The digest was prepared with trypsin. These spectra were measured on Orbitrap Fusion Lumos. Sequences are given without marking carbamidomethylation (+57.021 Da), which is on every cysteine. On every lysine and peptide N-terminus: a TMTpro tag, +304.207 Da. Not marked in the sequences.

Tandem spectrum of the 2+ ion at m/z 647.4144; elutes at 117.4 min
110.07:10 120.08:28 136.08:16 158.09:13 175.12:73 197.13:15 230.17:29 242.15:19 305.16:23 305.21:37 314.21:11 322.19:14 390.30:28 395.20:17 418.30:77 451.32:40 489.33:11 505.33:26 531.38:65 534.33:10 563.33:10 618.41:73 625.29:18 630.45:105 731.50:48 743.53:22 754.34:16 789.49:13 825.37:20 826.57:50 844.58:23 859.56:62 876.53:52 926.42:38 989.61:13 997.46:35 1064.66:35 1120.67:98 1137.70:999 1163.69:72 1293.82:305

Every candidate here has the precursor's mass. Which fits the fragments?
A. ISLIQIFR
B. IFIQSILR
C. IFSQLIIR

Answer: A
Looking at matched b and y ions, we get 10 for A, 3 for B and 3 for C.

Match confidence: 0.99
Explained peaks: 120.08 immonium F, 158.09 y1-NH3+, 175.12 y1+, 305.16 y2-NH3+, 305.21 intact tag, 314.21 internal-SLI, 322.19 y2+, 390.30 a1+, 418.30 b1+, 505.33 b2+, 563.33 y4+, 618.41 b3+, 731.50 b4+, 789.49 y6+, 859.56 b5+, 876.53 y7+, 1293.82 precursor+